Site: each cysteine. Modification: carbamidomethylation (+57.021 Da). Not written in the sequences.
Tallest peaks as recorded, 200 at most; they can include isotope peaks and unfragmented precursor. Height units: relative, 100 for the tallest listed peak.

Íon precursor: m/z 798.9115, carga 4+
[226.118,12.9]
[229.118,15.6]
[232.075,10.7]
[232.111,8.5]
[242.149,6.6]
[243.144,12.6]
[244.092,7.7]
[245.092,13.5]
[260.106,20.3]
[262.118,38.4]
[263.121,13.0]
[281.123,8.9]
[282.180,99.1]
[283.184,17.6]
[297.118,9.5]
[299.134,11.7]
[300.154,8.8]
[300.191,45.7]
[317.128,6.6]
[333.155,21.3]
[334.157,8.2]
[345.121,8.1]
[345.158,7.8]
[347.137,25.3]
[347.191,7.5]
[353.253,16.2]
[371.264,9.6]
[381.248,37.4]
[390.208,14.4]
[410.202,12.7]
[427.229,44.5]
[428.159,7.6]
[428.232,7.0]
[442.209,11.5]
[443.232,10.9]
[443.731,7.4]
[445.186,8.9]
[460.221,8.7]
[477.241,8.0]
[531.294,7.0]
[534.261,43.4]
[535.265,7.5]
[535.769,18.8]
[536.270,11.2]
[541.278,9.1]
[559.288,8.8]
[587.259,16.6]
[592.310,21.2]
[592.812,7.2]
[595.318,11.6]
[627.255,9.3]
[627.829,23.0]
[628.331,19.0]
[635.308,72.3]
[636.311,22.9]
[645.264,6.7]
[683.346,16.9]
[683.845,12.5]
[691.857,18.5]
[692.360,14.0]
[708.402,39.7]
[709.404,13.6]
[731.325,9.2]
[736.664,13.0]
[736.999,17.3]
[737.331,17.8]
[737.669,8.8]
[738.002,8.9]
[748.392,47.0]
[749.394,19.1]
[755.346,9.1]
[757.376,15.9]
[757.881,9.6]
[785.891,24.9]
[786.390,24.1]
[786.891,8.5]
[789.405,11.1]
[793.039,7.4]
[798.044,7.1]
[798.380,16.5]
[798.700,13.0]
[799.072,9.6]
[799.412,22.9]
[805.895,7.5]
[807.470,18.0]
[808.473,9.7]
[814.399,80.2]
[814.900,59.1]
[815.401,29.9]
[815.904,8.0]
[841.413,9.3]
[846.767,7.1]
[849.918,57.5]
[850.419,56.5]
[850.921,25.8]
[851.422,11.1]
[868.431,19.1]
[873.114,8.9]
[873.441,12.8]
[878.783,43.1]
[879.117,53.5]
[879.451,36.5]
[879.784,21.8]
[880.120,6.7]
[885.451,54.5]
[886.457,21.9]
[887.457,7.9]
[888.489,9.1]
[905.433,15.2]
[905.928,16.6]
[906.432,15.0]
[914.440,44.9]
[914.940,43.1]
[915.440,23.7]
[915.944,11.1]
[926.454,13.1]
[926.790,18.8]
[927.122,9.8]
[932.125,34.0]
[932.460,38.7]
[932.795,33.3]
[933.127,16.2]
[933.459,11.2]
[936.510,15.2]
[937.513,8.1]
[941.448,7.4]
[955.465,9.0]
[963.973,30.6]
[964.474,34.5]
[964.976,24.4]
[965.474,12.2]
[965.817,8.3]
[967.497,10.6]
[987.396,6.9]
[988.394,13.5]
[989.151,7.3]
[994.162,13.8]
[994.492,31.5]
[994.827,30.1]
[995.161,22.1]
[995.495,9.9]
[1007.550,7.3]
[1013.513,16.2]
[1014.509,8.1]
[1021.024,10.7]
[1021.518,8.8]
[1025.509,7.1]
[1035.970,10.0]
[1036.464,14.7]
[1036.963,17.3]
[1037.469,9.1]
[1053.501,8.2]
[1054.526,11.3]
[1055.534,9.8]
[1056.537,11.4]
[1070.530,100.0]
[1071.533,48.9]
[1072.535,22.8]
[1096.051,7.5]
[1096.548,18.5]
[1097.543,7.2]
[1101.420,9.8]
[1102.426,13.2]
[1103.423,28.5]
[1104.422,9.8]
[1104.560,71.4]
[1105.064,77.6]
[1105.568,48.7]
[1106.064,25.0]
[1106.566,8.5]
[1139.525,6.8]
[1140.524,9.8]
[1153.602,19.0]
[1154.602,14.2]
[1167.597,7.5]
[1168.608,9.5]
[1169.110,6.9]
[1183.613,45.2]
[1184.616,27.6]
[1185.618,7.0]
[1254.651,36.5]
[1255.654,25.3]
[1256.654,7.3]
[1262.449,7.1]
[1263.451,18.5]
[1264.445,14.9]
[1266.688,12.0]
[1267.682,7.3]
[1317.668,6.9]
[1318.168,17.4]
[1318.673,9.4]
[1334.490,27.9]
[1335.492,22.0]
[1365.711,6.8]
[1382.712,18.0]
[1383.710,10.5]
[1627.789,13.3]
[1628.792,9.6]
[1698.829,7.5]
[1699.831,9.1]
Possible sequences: {"VLSVCPSNKPAIVEAGGMQALGQHLTGSSQR": "99%"}
Formula: C134H226N42O44S2
Error: -0.3 ppm
Protein match: Junction plakoglobin (JUP, A0A671VSV9)
Taxon: Sparus aurata
Neutral mass: 3191.617 Da
Stretches of unproven order: V1-L2, P6-N8, P10-A11, S29-R31
Fragment matches:
229.118 internal VE
232.111 internal VC-CO
242.149 internal ALG
243.144 internal NK
260.106 internal VC
281.123 internal PSN-H2O
282.180 b3-H2O
283.184 b3-H2O M+1
299.134 internal PSN
300.154 internal VEA
300.191 b3
317.128 internal GMQ
345.121 internal CPS
347.137 internal SVC
381.248 b4-H2O
390.208 y3
427.229 internal PSNK
428.232 internal PSNK M+1
443.232 y8(2+)
443.731 y8(2+) M+1
460.221 internal LSVC
477.241 y4
531.294 a5
534.261 y5
535.265 y5 M+1
535.769 y10(2+)
536.270 y10(2+) M+1
541.278 b5-H2O
559.288 b5
592.310 y11(2+)
592.812 y11(2+) M+1
595.318 internal PSNKPA
627.829 y12(2+)
628.331 y12(2+) M+1
635.308 y6
636.311 y6 M+1
683.346 y13-NH3(2+)
683.845 y13-NH3(2+) M+1
691.857 y13(2+)
692.360 y13(2+) M+1
748.392 y7
749.394 y7 M+1
757.376 y14(2+)
757.881 y14(2+) M+1
785.891 y15(2+)
786.390 y15(2+) M+1
786.891 y15(2+) M+2
814.399 y16(2+)
814.900 y16(2+) M+1
815.401 y16(2+) M+2
815.904 y16(2+) M+3
849.918 y17(2+)
850.419 y17(2+) M+1
850.921 y17(2+) M+2
851.422 y17(2+) M+3
868.431 y8-NH3
878.783 y26(3+)
879.117 y26(3+) M+1
879.451 y26(3+) M+2
879.784 y26(3+) M+3
885.451 y8
886.457 y8 M+1
887.457 y8 M+2
905.433 y18-H2O(2+)
905.928 y18-H2O(2+) M+1
906.432 y18-H2O(2+) M+2
914.440 y18(2+)
914.940 y18(2+) M+1
915.440 y18(2+) M+2
915.944 y18(2+) M+3
932.125 y27(3+)
932.460 y27(3+) M+1
932.795 y27(3+) M+2
933.127 y27(3+) M+3
955.465 y19-NH3(2+)
963.973 y19(2+)
964.474 y19(2+) M+1
964.976 y19(2+) M+2
965.474 y19(2+) M+3
967.497 b9-H2O
994.162 y29(3+)
994.492 y29(3+) M+1
994.827 y29(3+) M+2
995.161 y29(3+) M+3
1013.513 y9
1014.509 y9 M+1
1053.501 y10-NH3
1070.530 y10
1071.533 y10 M+1
1072.535 y10 M+2
1096.051 y22-NH3(2+)
1096.548 y22-NH3(2+) M+1
1104.560 y22(2+)
1105.064 y22(2+) M+1
1105.568 y22(2+) M+2
1106.064 y22(2+) M+3
1153.602 b11
1154.602 b11 M+1
1168.608 y23(2+)
1169.110 y23(2+) M+1
1183.613 y11
1184.616 y11 M+1
1185.618 y11 M+2
1254.651 y12
1255.654 y12 M+1
1256.654 y12 M+2
1266.688 b12
1267.682 b12 M+1
1317.668 y26(2+)
1318.168 y26(2+) M+1
1318.673 y26(2+) M+2
1382.712 y13
1383.710 y13 M+1
1627.789 y16
1628.792 y16 M+1
1698.829 y17
1699.831 y17 M+1

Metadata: organism=Sparus aurata. Experimental condition: material: skin mucus; treatment: hypoxia. The digesting enzyme was trypsin. Recorded on Q Exactive.